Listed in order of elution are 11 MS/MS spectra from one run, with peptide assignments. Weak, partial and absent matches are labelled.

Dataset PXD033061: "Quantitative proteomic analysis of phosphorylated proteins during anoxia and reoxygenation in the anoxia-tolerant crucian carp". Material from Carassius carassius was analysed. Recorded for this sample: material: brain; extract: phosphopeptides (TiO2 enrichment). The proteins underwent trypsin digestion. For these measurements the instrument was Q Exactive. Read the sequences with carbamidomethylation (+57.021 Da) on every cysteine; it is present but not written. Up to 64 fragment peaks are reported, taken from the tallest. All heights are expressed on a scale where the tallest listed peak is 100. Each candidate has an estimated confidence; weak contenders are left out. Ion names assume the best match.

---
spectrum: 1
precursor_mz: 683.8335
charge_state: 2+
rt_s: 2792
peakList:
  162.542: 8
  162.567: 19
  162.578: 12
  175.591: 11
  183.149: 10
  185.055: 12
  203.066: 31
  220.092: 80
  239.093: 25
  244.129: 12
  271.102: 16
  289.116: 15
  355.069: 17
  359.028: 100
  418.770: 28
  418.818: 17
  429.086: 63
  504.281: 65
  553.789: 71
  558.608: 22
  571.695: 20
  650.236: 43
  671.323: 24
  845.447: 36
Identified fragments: 220.09 y(2) | 244.13 b(2) | 504.28 b(4) | 845.45 b(7) | 203.07 y(2)-NH3 | 289.12 y(3)-H2O
Match: DKLFNQVNTSSN
Confidence: 0.90
Elemental formula: C57H91N17O22
Cleavages seen: 4 of 11
Order taken from the database: D1-K2, L3-F4, N5-V7, N8-S10, S11-N12

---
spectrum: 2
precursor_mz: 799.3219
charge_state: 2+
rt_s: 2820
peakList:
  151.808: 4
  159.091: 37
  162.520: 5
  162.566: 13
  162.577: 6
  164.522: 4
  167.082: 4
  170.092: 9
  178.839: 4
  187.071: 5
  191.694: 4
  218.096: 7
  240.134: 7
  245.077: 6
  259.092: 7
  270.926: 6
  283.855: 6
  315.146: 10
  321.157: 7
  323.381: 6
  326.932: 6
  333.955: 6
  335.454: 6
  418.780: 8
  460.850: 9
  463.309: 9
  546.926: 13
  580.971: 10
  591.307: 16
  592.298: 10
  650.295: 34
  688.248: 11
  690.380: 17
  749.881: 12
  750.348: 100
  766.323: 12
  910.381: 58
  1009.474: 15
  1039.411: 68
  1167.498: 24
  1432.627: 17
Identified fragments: 750.35 y(6) | 910.38 y(7) | 1039.41 y(8) | 1167.50 y(9) | 245.08 b(2) | 688.25 b(5) | 315.15 int. WQ | 159.09 immonium W
Match: DEWQECPYNNSR
Confidence: 0.90
Elemental formula: C66H92N20O25S
Cleavages seen: 5 of 11
Order taken from the database: D1-E2, P7-R12

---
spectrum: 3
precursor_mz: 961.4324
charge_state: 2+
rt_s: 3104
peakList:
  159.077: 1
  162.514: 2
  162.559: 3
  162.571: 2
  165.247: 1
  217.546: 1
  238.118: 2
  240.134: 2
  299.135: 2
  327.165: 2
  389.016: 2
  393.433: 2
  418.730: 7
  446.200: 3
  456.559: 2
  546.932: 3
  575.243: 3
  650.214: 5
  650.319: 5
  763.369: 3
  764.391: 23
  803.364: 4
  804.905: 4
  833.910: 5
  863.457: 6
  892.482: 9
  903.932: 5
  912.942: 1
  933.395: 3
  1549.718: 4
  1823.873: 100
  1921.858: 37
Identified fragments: 764.39 y(7) | 892.48 y(8) | 763.37 y(13)(2+) | 159.08 b(2) | 650.32 y(6)-NH3 | 804.91 y(14)-H3PO4(2+) | 299.14 b(4)-H3PO4 | 446.20 b(5)-H3PO4 | 575.24 b(6)-H3PO4 | 803.36 b(8)-H3PO4 | 1549.72 b(15)-H3PO4 | 1921.86 precursor | 327.17 int. PSAA
Match: SAGT[+79.9663]FEEVEKPSAAYQK
Confidence: 0.95
Competing matches: S[+79.9663]AGTFEEVEKPSAAYQK (confidence 0.05)
Elemental formula: C81H125N20O32P
Cleavages seen: 4 of 16
Order taken from the database: S1-A2, G3-T4, F5-E9, P11-K17

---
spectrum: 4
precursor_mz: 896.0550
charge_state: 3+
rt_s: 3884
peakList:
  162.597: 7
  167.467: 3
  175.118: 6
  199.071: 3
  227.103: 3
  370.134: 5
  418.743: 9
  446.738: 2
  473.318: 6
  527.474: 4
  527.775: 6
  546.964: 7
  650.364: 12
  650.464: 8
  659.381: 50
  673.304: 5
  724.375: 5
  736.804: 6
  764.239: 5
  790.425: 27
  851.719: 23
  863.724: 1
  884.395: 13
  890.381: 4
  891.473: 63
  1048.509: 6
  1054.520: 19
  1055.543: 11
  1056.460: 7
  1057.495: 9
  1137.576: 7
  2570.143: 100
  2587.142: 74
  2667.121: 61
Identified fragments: 175.12 y(1) | 473.32 y(4) | 659.38 y(6) | 790.43 y(7) | 891.47 y(8) | 1054.52 y(9) | 527.78 y(9)(2+) | 1137.58 y(10)-H2O | 1057.50 y(19)-H3PO4(2+) | 199.07 b(2)-H2O | 370.13 b(4)-H2O | 890.38 precursor-NH3(3+)
Match: ESGNSTMGRTS[+79.9663]LDDTYTMGEGLKR
Confidence: 0.30
Competing matches: ESGNST[+79.9663]MGRTSLDDTYTMGEGLKR (confidence 0.25); ESGNSTMGRTSLDDT[+79.9663]YTMGEGLKR (confidence 0.15); ESGNSTMGRT[+79.9663]SLDDTYTMGEGLKR (confidence 0.15)

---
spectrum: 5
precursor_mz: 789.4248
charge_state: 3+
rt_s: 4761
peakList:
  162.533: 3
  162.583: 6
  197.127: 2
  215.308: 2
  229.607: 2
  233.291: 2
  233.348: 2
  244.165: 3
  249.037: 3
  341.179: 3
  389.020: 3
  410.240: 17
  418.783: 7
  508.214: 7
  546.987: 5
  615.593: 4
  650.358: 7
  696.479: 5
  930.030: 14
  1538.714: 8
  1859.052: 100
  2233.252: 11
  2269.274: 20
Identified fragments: 244.17 y(2) | 508.21 y(4) | 696.48 b(6) | 1859.05 b(17) | 930.03 b(17)(2+) | 410.24 y(4)-H3PO4 | 197.13 b(2)-H2O
Match: LTVILRPPPQLSSNARDPS[+79.9663]PK
Confidence: 0.60

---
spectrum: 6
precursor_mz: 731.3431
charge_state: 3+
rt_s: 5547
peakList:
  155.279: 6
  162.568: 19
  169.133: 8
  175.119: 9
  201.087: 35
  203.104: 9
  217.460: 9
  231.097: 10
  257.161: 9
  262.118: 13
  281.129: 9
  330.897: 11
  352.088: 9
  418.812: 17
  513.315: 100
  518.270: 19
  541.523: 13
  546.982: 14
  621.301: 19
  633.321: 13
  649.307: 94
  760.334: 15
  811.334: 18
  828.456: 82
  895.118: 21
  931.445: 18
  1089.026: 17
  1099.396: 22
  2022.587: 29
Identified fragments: 175.12 y(1) | 513.32 y(4) | 257.16 y(4)(2+) | 828.46 y(7) | 262.12 b(2) | 760.33 b(7) | 352.09 int. PSS[+79.9663]
Match: NFNQGQAPSS[+79.9663]PGVDSIPLQR
Confidence: 0.70
Competing matches: NFNQGQAPS[+79.9663]SPGVDSIPLQR (confidence 0.20)

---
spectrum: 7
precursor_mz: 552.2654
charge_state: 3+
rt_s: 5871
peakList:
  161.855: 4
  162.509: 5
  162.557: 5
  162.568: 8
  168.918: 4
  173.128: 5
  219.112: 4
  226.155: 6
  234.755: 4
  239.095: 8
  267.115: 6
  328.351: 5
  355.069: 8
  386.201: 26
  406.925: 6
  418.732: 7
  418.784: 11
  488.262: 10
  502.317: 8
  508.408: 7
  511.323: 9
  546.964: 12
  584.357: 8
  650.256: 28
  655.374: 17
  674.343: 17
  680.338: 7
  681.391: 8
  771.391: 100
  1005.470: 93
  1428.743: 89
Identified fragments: 488.26 y(4) | 674.34 y(5) | 771.39 y(6) | 386.20 y(6)(2+) | 655.37 b(7)-H3PO4
Match: SGSKLS[+79.9663]LMPWFHGK
Confidence: 0.45
Competing matches: S[+79.9663]GSKLSLMPWFHGK (confidence 0.25); SGS[+79.9663]KLSLMPWFHGK (confidence 0.20)

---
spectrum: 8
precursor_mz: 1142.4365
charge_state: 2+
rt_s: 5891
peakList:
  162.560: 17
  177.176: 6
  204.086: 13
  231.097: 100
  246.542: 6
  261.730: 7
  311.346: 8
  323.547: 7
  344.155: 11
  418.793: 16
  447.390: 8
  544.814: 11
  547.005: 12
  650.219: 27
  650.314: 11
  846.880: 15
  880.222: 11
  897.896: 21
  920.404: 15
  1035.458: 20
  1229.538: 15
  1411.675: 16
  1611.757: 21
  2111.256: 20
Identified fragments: 231.10 y(2) | 344.16 b(3) | 1229.54 b(11)
Match: QSQPSTAREDELS[+79.9663]ETS[+79.9663]FPD
Confidence: 0.25
Competing matches: QSQPSTAREDELS[+79.9663]ET[+79.9663]SFPD (confidence 0.15); QSQPSTAREDELSET[+79.9663]S[+79.9663]FPD (confidence 0.10)

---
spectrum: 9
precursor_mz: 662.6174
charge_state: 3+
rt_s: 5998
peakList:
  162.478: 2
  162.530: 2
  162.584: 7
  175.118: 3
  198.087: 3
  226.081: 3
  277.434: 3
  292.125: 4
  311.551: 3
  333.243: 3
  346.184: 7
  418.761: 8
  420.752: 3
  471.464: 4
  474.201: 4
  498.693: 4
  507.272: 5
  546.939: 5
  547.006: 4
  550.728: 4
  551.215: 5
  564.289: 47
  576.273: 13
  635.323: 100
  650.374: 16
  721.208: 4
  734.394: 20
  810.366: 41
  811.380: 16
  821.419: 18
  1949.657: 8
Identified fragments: 175.12 y(1) | 507.27 y(4) | 564.29 y(5) | 635.32 y(6) | 734.39 y(7) | 821.42 y(8) | 292.13 b(2)
Match: QYS[+79.9663]QTSFDQSVAGFGQR
Confidence: 0.35
Competing matches: QYSQTS[+79.9663]FDQSVAGFGQR (confidence 0.35); QYSQT[+79.9663]SFDQSVAGFGQR (confidence 0.20)

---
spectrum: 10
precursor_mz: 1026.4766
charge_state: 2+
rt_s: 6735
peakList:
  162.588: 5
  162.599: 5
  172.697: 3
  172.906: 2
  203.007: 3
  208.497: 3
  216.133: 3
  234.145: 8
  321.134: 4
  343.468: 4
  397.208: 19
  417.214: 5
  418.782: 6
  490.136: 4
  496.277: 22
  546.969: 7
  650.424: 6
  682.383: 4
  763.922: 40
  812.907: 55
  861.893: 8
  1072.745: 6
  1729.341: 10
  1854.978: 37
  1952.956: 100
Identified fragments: 234.15 y(2) | 397.21 y(3) | 496.28 y(4) | 861.89 y(14)(2+) | 682.38 b(6) | 216.13 y(2)-H2O | 812.91 y(14)-H3PO4(2+)
Match: TLDPRVS[+79.9663]VDS[+79.9663]NLVVYSK
Confidence: 0.90
Elemental formula: C83H140N22O34P2
Cleavages seen: 5 of 16
Order taken from the database: T1-D3, P4-V6, S7-V13, S16-K17

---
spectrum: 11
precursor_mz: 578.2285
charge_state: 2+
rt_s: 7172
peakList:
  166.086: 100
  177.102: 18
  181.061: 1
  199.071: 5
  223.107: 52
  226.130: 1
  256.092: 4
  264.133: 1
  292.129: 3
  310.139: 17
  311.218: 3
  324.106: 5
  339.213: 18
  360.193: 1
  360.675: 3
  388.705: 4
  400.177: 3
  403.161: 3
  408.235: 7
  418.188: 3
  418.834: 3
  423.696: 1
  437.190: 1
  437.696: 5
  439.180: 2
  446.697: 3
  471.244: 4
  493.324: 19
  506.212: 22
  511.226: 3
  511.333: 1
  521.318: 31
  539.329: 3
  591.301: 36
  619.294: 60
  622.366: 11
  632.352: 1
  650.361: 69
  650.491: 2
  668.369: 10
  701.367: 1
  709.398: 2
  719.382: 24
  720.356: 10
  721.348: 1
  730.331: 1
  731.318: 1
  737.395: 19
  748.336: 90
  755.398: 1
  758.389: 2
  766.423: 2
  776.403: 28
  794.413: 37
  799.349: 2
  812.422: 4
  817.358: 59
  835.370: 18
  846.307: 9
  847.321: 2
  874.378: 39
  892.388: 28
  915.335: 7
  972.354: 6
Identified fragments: 166.09 y(1) | 223.11 y(2) | 324.11 b(2) | 437.19 b(3) | 226.13 b(2)-H3PO4 | 339.21 b(3)-H3PO4 | 506.21 b(4)-H3PO4 | 835.37 b(7)-H3PO4 | 915.34 b(7)-H2O | 418.19 b(7)-H3PO4(2+) | 892.39 b(8)-H3PO4 | 972.35 b(8)-H2O | 446.70 b(8)-H3PO4(2+)
Match: RS[+79.9663]LS[+79.9663]VETGF
Confidence: 0.95
Elemental formula: C43H72N12O21P2
Cleavages seen: 4 of 8
Order taken from the database: R1-S2, S4-T7